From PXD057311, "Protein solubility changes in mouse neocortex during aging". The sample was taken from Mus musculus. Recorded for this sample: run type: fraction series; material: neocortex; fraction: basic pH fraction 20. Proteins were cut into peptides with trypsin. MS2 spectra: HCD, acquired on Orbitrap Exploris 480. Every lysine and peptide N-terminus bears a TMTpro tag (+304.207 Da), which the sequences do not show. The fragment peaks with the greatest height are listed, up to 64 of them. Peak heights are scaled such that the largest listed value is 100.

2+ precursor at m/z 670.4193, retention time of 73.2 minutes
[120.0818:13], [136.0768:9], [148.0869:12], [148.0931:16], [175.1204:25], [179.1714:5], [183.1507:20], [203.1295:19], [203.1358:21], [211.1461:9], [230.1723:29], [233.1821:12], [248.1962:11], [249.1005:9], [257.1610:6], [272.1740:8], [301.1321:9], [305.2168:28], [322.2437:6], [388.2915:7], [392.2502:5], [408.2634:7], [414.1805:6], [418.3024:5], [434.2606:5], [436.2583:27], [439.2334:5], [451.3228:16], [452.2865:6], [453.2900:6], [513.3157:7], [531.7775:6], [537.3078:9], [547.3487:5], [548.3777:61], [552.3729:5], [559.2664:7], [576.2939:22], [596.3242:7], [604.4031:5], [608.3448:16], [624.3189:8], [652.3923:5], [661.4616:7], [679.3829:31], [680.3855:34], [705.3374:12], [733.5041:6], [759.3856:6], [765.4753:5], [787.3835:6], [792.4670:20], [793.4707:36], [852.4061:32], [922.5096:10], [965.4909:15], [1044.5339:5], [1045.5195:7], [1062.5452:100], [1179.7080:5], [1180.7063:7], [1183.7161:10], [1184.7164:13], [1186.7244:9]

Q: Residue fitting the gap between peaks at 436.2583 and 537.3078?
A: The interval measures 101.0495 and matches threonine (T), residue mass 101.0477.

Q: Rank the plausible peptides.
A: MTAALPK
Probability correct: 90%

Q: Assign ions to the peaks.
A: 451.3228: y1, 548.3777: y2, 661.4616: y3, 436.2583: b1, 537.3078: b2, 608.3448: b3, 679.3829: b4, 792.4670: b5, 408.2634: a1, 305.2168: cleaved tag